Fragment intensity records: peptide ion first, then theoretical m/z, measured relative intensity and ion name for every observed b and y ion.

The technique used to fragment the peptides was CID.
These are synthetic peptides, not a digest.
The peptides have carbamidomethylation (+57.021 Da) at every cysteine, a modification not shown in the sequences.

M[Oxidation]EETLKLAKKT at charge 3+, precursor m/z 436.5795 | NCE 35
376.255:100.0 y3
516.327:58.3 y9++
580.848:33.3 y10++
594.836:33.3 b10++
280.692:25.0 y5++
507.176:25.0 b4
344.739:16.7 y6++
451.805:16.7 y8++
560.377:16.7 y5
277.085:8.3 b2
406.128:8.3 b3
447.293:8.3 y4

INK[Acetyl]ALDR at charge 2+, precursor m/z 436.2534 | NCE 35
644.373:100.0 y5
474.267:86.0 y4
398.240:57.0 b3
379.711:43.0 y6++
403.230:38.0 y3
758.416:33.0 y6
290.146:32.0 y2
228.134:27.0 b2
322.690:14.0 y5++
469.277:13.0 b4
175.119:12.0 y1
582.361:9.0 b5
697.388:7.0 b6

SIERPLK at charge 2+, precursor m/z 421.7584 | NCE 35
642.393:100.0 y5
696.404:58.9 b6
513.351:41.1 y4
201.123:26.3 b2
486.267:23.2 b4
357.250:21.1 y3
378.242:16.8 y6++
147.113:12.6 y1
321.700:7.4 y5++
330.166:6.3 b3
292.164:5.3 b5++
243.637:4.2 b4++
583.320:4.2 b5
257.179:2.1 y4++
260.197:2.1 y2
348.706:2.1 b6++
755.477:1.1 y6

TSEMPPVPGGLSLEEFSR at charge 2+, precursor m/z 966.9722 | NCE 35
742.344:100.0 b7
1191.600:64.0 y11
1484.774:16.0 y14
808.411:9.0 y15++
1387.722:4.0 y13
867.421:3.0 y7
449.170:2.0 b4
667.305:2.0 y5
872.932:2.0 y16++
1066.524:2.0 b11
538.262:1.0 y4
839.397:1.0 b8
1094.548:1.0 y10

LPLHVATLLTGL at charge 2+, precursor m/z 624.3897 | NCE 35
958.608:100.0 b9
558.842:64.0 b11++
845.524:40.0 b8
530.332:37.0 b10++
290.171:32.0 y3
1059.656:23.0 b10
516.339:18.0 y5
567.848:16.0 y11++
732.440:13.0 b7
403.255:12.0 y4
560.355:12.0 b5
479.808:8.0 b9++
1116.678:7.0 b11
519.321:4.0 y10++
617.387:4.0 y6
688.424:4.0 y7
423.266:3.0 b8++
461.287:3.0 b4
631.393:3.0 b6
316.200:2.0 b6++
189.123:1.0 y2
462.779:1.0 y9++
1134.688:1.0 y11

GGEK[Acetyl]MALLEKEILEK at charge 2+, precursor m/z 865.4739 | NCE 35
1185.709:100.0 y10
1001.588:94.0 y8
1114.672:74.0 y9
888.504:58.0 y7
836.963:54.0 y14++
1316.749:52.0 y11
743.931:50.0 y12++
759.461:50.0 y6
1341.708:47.0 b12
1228.624:46.0 b11
729.360:44.0 b7
1454.792:33.0 b13
1583.835:32.0 b14
971.487:29.0 b9
842.444:24.0 b8
502.324:23.0 y4
631.366:22.0 y5
389.239:21.0 y3
414.198:20.0 b4
616.276:19.0 b6
808.452:19.0 y13++
614.816:12.0 b11++
276.155:11.0 y2
545.239:10.0 b5
1099.582:10.0 b10
727.900:9.0 b13++
792.421:9.0 b14++
671.358:5.0 b12++
421.726:3.0 b8++
486.247:3.0 b9++
501.298:3.0 y8++
658.878:3.0 y11++
1486.855:1.0 y12

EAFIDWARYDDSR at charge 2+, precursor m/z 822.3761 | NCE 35
1382.601:100.0 b11
262.151:53.0 y2
534.747:46.0 y8++
1267.574:24.0 b10
757.855:18.0 y12++
377.178:12.0 y3
1068.486:5.0 y8
655.268:4.0 y5
989.484:3.0 b8
576.266:2.0 b5
648.802:2.0 y10++
722.336:2.0 y11++
1152.547:2.0 b9
1469.633:2.0 b12
592.260:1.0 y9++
1183.513:1.0 y9

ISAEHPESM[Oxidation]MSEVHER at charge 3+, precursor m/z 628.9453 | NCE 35
886.372:100.0 y15++
842.856:94.9 y14++
674.287:84.6 y11++
742.816:51.3 y12++
855.859:43.6 b15++
538.262:30.8 b5
756.363:29.5 y6
887.404:29.5 y7
540.289:28.2 y4
441.220:24.4 y3
669.331:24.4 y5
608.752:14.1 b11++
561.239:12.8 y9++
444.206:11.5 y7++
499.716:11.5 b9++
791.337:11.5 b14++
304.162:9.0 y2
378.685:9.0 y6++
807.338:9.0 y13++
998.425:9.0 b9
565.236:7.7 b10++
201.123:6.4 b2
401.203:6.4 b4
764.357:6.4 b7
270.648:5.1 y4++
426.198:5.1 b8++
673.274:5.1 b12++
722.808:5.1 b13++
1129.465:5.1 b10
221.114:3.8 y3++
517.723:3.8 y8++
851.389:3.8 b8
272.160:2.6 b3
382.682:2.6 b7++
1121.471:2.6 y9
1345.540:2.6 b12
1347.567:2.6 y11
335.169:1.3 y5++
1444.608:1.3 b13